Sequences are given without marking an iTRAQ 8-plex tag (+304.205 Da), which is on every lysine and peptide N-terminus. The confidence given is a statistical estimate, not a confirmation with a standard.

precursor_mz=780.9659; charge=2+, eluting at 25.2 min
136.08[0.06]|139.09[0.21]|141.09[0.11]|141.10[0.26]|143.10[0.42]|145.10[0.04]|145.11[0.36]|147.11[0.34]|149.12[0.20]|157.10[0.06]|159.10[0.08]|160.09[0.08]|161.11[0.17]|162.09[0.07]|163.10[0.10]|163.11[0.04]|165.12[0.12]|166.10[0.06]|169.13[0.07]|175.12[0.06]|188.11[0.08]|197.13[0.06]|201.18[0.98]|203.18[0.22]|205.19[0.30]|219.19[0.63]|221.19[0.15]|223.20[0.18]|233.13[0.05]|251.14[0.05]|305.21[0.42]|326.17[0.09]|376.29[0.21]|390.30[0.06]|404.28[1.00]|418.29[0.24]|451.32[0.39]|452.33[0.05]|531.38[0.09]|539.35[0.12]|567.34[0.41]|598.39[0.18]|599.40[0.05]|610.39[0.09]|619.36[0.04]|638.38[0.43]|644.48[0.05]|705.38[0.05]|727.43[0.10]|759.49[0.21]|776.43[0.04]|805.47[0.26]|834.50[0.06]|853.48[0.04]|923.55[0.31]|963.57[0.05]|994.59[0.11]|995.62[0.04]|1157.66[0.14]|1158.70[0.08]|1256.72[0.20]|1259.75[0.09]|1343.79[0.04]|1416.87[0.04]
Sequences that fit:
* VYAPVEFK [99%]
Modifications: only the fixed ones; Mass error: -0.0 ppm; Intensity explained: 36%; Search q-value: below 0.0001; Protein match: ATPase H+ transporting accessory protein 1a (A0A3Q1G0J0); Protein's organism: Acanthochromis polyacanthus; Residues whose order the peaks leave open: P4-V5
Marked peaks:
* 451.32 = y1+
* 598.39 = y2+
* 727.43 = y3+
* 923.55 = y5+
* 994.59 = y6+
* 1157.66 = y7+
* 404.28 = b1+
* 567.34 = b2+
* 638.38 = b3+
* 834.50 = b5+
* 376.29 = a1+
* 539.35 = a2+
* 610.39 = a3+
* 326.17 = internal PVE
* 136.08 = imm Y
* 305.21 = tag ion

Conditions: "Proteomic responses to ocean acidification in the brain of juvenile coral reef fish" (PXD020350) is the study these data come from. Taxon: Acanthochromis polyacanthus. Protease used: trypsin. Analysis was carried out on Q Exactive HF.